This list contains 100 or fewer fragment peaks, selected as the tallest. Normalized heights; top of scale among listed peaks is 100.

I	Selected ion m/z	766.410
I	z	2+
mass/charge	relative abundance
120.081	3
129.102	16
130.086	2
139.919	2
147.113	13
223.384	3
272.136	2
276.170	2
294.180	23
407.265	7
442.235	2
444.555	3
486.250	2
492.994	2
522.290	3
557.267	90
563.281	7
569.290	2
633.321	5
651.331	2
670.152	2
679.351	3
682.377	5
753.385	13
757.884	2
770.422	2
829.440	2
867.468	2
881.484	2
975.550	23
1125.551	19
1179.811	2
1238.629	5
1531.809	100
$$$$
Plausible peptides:
  RDIGDPVKEDIFK - confident, 99%
Modifications: none
Calculated monoisotopic mass: 1530.8042 Da
Matched intensity: 94%
Bond coverage: 9 of 12
Observed mass: 1530.805 Da
Order taken from the database: R1-D2, I3-G4, P6-V7
Ion assignments: 147.113 = y1 | 294.180 = y2 | 407.265 = y3 | 522.290 = y4 | 651.331 = y5 | 975.550 = y8 | 272.136 = b2 | 442.235 = b4 | 557.267 = b5 | 753.385 = b7 | 881.484 = b8 | 1125.551 = b10 | 563.281 = b10^2 | 1238.629 = b11 | 129.102 = y1-H2O | 130.086 = y1-NH3 | 276.170 = y2-H2O | 633.321 = y5-H2O | 679.351 = y12-H2O^2 | 757.884 = precursor-NH3^2 | 1531.809 = precursor | 569.290 = PVKED internal | 682.377 = PVKEDI internal | 120.081 = F immonium

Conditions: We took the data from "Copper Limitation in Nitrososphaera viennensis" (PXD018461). The sample was prepared from Nitrososphaera viennensis EN76. Conditions of this sample: strain: EN76; material: cells; treatment: copper limitation (TETA chelator); time: 13 days; extract: TRIzol protein extract. Proteolysis was carried out with trypsin. The instrument was Q Exactive Plus. Where isotope peaks gave a fragment's charge, it was converted to its singly charged m/z.